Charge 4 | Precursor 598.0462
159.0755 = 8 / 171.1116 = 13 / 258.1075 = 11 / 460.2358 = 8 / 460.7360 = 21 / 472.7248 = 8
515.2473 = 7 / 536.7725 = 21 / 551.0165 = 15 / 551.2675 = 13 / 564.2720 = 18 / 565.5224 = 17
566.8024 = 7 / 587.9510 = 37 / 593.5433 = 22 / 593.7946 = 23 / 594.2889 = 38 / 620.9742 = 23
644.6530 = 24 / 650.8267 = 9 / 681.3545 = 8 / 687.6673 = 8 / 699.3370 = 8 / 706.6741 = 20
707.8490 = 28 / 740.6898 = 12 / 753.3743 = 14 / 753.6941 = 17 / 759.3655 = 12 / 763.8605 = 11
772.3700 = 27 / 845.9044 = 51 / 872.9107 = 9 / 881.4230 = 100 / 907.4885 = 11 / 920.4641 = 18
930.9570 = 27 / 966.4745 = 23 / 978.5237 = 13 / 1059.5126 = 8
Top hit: none found
Precursor neutral mass: 2388.156 Da

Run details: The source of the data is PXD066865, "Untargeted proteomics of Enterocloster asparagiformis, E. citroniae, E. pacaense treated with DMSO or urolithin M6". Conditions of this sample: material: cell lysate; treatment: vehicle (DMSO); time: 4 h. Digestion was done with trypsin. Instrument of acquisition: Orbitrap Fusion.